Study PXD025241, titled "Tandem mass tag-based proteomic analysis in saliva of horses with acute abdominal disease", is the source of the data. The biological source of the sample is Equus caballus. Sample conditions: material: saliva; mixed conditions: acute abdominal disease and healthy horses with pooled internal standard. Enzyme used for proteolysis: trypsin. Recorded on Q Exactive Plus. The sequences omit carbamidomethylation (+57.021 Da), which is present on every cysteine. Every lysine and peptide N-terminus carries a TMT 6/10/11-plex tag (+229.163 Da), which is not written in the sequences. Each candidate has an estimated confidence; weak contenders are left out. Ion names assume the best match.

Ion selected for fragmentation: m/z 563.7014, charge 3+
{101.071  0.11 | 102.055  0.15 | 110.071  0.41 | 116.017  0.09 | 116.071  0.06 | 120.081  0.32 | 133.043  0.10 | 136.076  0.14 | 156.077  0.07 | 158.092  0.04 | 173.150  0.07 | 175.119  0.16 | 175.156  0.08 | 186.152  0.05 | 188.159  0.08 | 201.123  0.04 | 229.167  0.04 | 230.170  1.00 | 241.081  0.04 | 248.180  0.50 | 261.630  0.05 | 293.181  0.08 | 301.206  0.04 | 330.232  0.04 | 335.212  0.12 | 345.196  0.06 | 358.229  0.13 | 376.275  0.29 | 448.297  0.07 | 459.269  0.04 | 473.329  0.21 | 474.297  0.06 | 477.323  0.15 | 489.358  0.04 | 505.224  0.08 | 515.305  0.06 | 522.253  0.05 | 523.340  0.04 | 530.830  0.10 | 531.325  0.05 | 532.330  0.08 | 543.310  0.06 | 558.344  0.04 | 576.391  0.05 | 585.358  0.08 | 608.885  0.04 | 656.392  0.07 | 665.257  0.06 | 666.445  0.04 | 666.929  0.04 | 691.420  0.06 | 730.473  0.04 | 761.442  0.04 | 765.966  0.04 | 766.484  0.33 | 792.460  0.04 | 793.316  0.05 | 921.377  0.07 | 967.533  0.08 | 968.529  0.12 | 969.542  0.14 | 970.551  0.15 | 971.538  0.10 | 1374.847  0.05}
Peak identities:
- 101.071: imm Q
- 230.170: cleaved tag
- 330.232: a1
- 358.229: b1
- 376.275: y1
- 473.329: y2
- 558.344: b3
- 608.885: b7++
Peptide call: QTVSITKPK, likely, 75%; else none of these, unlikely, 25%
Precursor neutral mass: 1688.082 Da